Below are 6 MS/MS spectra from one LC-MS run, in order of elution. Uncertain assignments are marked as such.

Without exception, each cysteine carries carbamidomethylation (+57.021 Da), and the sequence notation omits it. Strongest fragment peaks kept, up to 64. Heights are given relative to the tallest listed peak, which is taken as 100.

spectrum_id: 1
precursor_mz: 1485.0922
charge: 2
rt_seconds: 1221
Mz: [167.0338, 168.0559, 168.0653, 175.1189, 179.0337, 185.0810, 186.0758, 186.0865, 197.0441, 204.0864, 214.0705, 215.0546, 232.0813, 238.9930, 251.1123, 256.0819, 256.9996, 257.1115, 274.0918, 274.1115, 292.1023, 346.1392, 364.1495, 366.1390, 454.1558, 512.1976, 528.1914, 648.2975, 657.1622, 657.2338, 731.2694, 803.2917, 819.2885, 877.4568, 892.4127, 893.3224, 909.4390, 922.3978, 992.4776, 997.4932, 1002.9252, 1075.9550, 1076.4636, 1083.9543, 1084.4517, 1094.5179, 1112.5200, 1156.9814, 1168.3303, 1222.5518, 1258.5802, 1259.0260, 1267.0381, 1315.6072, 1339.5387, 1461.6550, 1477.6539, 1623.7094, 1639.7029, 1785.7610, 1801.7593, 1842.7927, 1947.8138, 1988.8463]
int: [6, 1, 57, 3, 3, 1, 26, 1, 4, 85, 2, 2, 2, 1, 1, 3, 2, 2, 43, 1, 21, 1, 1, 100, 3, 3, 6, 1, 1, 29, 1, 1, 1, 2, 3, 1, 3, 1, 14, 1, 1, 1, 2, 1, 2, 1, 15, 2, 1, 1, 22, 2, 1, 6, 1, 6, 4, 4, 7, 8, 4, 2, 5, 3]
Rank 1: DTFVN[+2059.7349]ASR, probability 0.90
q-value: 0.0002
Measured neutral mass: 2968.170 Da
Peaks accounted for: HexNAc-2H2O 168.0653; y1 175.1189; HexNAc-H2O 186.0758; NA internal 186.0865; HexNAc 204.0864; NeuAc-H2O 274.0918; NeuAc 292.1023; b3-18 346.1392; b3 364.1495; HexHexNAc 366.1390; HexHexNAcFuc 512.1976; Hex2HexNAc 528.1914; b6 648.2975; HexHexNAcNeuAc 657.2338; Y0 909.4390; Y1 1112.5200; Y1+Fuc 1258.5802; Y2 1315.6072; Y2+Fuc 1461.6550; Y3 1477.6539; Y4 1639.7029; Y5 1801.7593

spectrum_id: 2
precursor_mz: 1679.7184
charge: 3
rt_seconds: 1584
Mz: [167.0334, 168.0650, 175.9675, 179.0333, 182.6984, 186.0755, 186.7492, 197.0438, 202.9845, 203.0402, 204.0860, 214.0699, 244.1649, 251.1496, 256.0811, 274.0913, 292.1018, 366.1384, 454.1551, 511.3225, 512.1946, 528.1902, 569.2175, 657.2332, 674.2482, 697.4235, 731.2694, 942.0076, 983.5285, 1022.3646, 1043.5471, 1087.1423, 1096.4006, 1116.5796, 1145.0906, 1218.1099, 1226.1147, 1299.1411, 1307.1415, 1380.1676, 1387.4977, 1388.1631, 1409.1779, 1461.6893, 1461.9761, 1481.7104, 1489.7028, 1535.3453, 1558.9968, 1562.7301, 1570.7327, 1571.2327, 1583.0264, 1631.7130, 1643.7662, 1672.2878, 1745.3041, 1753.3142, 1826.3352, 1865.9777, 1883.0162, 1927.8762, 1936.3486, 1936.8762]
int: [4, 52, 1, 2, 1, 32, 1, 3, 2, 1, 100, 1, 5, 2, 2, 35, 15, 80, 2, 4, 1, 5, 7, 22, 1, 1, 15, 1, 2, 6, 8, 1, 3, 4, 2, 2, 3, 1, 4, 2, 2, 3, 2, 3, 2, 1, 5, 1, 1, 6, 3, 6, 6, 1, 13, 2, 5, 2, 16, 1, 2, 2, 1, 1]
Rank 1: LHINHNNLTESVGPLPK carrying about 3153 Da of N-glycan of unsettled composition, taking the precursor as the M+1 isotope peak, probability 0.90
Measured neutral mass: 5036.133 Da
Peaks accounted for: HexNAc-2H2O 168.0650; HexNAc-H2O 186.0755; HexNAc 204.0860; y2 244.1649; b2 251.1496; NeuAc-H2O 274.0913; NeuAc 292.1018; HexHexNAc 366.1384; y5 511.3225; HexHexNAcFuc 512.1946; Hex2HexNAc 528.1902; HexHexNAcNeuAc 657.2332; y7 697.4235; Y0^2 942.0076; Y1^2 1043.5471; Y1+Fuc^2 1116.5796; Y2^2 1145.0906; Y2+Fuc^2 1218.1099; Y3^2 1226.1147; Y4^2 1307.1415; Y5^2 1388.1631; Y0 1883.0162

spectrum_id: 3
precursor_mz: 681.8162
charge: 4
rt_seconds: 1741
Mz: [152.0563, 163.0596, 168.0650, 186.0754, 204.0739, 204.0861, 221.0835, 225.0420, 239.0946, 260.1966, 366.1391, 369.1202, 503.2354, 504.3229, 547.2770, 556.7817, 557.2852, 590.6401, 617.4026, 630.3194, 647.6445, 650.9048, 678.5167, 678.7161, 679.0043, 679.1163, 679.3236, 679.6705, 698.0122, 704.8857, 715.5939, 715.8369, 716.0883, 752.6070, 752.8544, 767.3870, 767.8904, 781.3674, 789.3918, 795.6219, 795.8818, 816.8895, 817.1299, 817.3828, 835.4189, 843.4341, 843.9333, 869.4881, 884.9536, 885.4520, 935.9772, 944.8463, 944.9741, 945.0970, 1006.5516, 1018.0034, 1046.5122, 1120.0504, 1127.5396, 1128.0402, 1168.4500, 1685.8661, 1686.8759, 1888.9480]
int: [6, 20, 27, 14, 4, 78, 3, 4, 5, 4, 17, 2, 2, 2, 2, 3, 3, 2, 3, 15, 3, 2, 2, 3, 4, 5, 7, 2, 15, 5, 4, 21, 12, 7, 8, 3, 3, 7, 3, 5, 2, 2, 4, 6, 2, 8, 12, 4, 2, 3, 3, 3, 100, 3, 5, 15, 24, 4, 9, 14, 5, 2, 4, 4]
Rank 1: YN[+1038.3751]TSTLHHDIMLLK, probability 0.90
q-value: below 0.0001
Measured neutral mass: 2723.236 Da
Peaks accounted for: HexNAc-2H2O 168.0650; HexNAc-H2O 186.0754; HexNAc 204.0861; y2 260.1966; HexHexNAc 366.1391; LHHD internal 503.2354; y4 504.3229; y5 617.4026; Y1^3 630.3194; Y1+Fuc^3 679.0043; Y2^3 698.0122; y12^2 704.8857; a7 789.3918; b7 817.3828; Y0^2 843.4341; Y0^2 M+1 843.9333; y7 869.4881; Y1^2 944.9741; y8 1006.5516; Y1+Fuc^2 1018.0034; Y2^2 1046.5122; Y3^2 1127.5396; Y3^2 M+1 1128.0402; Y0 1685.8661; Y0 M+1 1686.8759; Y1 1888.9480

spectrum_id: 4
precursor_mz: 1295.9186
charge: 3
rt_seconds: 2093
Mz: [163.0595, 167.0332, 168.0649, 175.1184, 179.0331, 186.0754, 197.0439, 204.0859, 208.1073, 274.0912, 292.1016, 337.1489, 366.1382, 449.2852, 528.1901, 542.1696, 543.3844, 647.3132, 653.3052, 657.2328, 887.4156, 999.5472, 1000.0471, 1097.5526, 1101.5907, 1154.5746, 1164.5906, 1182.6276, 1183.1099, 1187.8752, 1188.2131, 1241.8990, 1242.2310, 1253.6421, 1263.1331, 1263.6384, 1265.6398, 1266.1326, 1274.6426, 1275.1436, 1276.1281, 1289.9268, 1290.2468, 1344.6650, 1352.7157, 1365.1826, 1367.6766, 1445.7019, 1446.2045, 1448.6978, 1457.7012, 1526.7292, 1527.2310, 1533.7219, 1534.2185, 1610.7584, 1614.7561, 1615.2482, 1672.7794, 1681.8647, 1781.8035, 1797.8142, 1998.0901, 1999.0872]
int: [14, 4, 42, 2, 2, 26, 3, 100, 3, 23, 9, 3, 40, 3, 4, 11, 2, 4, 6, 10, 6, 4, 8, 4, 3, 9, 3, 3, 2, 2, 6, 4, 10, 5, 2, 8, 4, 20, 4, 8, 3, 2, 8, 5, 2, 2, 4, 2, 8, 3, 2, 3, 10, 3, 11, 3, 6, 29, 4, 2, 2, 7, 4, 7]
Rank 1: unassigned
Measured neutral mass: 3884.734 Da

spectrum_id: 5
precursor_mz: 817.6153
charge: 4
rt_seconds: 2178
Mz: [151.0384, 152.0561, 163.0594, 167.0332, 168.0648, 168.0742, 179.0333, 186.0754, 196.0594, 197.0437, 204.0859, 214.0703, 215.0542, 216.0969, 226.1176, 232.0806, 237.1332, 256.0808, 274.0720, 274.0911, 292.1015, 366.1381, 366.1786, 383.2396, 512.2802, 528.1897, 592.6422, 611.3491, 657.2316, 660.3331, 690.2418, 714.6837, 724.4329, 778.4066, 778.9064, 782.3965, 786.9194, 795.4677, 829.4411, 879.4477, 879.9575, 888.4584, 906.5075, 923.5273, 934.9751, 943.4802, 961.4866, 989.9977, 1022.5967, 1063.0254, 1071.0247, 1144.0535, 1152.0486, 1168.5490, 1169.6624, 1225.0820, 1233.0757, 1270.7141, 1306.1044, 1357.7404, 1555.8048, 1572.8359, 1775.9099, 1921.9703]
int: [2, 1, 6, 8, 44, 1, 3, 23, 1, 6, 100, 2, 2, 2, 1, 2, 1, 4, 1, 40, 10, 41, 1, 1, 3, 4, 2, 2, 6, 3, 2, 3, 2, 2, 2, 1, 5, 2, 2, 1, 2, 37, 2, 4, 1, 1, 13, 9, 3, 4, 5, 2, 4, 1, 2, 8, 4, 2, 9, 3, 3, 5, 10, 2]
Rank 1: TN[+1694.6027]STFVQALVEHVK, probability 0.90
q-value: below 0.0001
Measured neutral mass: 3266.432 Da
Peaks accounted for: HexNAc-2H2O 168.0648; HexNAc-H2O 186.0754; HexNAc 204.0859; b2 216.0969; HV internal 237.1332; NeuAc-H2O 274.0911; NeuAc 292.1015; HexHexNAc 366.1381; VEH internal 366.1786; y3 383.2396; y4 512.2802; Hex2HexNAc 528.1897; Y1^3 592.6422; y5 611.3491; HexHexNAcNeuAc 657.2316; Y2^3 660.3331; y6 724.4329; Y0^2 786.9194; y7 795.4677; Y1^2 888.4584; y8-17 906.5075; y8 923.5273; Y1+Fuc^2 961.4866; Y2^2 989.9977; y9 1022.5967; Y2+Fuc^2 1063.0254; Y3^2 1071.0247; Y4^2 1152.0486; y10 1169.6624; Y5^2 1233.0757; y11 1270.7141; y12 1357.7404; Y0 1572.8359; Y1 1775.9099; Y1+Fuc 1921.9703

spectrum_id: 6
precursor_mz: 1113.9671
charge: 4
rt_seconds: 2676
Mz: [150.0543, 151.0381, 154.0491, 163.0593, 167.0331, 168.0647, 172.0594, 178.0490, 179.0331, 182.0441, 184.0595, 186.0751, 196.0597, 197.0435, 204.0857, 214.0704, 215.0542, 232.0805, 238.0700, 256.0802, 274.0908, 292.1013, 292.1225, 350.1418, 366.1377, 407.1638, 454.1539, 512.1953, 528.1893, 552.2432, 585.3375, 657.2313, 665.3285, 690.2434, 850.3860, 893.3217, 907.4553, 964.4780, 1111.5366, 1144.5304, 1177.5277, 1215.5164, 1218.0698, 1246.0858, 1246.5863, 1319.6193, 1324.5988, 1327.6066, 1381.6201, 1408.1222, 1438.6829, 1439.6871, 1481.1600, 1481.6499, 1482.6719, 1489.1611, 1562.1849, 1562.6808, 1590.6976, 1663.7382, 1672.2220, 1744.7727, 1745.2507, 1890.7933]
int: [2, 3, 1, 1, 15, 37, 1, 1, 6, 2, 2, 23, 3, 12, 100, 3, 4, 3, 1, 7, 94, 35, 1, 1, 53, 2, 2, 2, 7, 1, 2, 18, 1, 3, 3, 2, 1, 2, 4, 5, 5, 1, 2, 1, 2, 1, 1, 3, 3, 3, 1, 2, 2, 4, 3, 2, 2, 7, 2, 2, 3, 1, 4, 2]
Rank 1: LDAFFALEGFPTEPNSSSR carrying about 2368 Da of N-glycan of unsettled composition, probability 0.90
Measured neutral mass: 4451.839 Da
Peaks accounted for: HexNAc-2H2O 168.0647; HexNAc-H2O 186.0751; HexNAc 204.0857; NeuAc-H2O 274.0908; NeuAc 292.1013; HexHexNAc 366.1377; HexHexNAcFuc 512.1953; Hex2HexNAc 528.1893; HexHexNAcNeuAc 657.2313; b6 665.3285; b8 907.4553; b9 964.4780; b10 1111.5366; Y1^2 1144.5304; Y2^2 1246.0858; Y2^2 M+1 1246.5863; Y4^2 1408.1222; b13 1438.6829; b13 M+1 1439.6871; Y5^2 1489.1611

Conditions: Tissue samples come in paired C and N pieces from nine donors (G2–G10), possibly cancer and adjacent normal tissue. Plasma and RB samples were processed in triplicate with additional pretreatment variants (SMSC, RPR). Protease for the digest: trypsin. Fragmentation used: HCD.